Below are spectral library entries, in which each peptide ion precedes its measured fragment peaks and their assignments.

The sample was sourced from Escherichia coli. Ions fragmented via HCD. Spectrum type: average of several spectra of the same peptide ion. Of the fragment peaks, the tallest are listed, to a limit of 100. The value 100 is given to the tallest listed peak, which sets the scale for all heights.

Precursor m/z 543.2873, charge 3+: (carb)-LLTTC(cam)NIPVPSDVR
101.07   1;
110.07   2;
111.04   3;
120.08   7;
129.05   5;
129.10   44 <a1>;
130.09   2;
133.04   6 <imm. C(cam)>;
136.08   4;
143.12   2;
147.06   1;
147.11   3;
157.10   37 <b1>;
157.11   1 <y1-H2O>;
169.10   1;
169.13   20 <internal PV-CO>;
171.11   2;
175.12   10 <y1>;
183.11   3;
183.15   1;
184.07   2;
185.09   4 <internal PS>;
185.13   1;
197.13   11 <internal PV>;
199.18   8;
200.14   2 <internal NI-CO>;
203.10   4 <internal TT>;
214.12   1;
215.14   1 <internal LT>;
226.12   1;
227.17   4;
228.13   1 <internal NI>;
239.17   1;
242.19   1 <a2>;
244.13   1;
249.16   1;
257.16   1 <y2-NH3>;
260.20   7;
262.09   8 <internal TC(cam)>;
266.15   1;
270.18   13 <b2>;
274.19   66 <y2>;
275.08   13 <internal C(cam)N>;
282.11   1 <internal PSD-H2O>;
284.17   2;
284.20   14;
287.15   13 <y5++>;
297.15   1;
298.18   3;
300.12   6 <internal PSD>;
343.14   4;
353.22   6 <b3-H2O>;
357.16   2;
360.17   2;
371.23   6 <b3>;
373.28   3;
376.13   8 <internal TC(cam)N>;
386.16   4;
388.16   5 <internal C(cam)NI>;
389.21   1 <y3>;
398.71   1;
399.19   4 <internal VPSD>;
436.26   1;
450.24   1;
454.27   9 <b4-H2O>;
461.22   1;
476.24   5 <y4>;
477.17   5 <internal TTC(cam)N>;
489.21   3 <internal TC(cam)NI>;
499.25   1;
513.26   2;
523.29   2;
545.24   2;
554.24   3;
555.22   1;
556.28   7 <y5-NH3>;
562.26   4;
572.25   2;
573.30   56 <y5>;
590.26   7;
655.34   1 <y6-NH3>;
658.32   1;
667.32   2;
672.37   4 <y6>;
685.33   1;
703.34   4;
728.34   2 <b6-H2O>;
751.41   1 <y7-H2O>;
752.40   3 <y7-NH3>;
753.41   1 <y7-NH3 isotope>;
769.42   100 <y7>;
859.43   1 <b7>;
860.49   1;
882.50   3 <y8>;
996.54   1 <y9>
Certainty: 0.99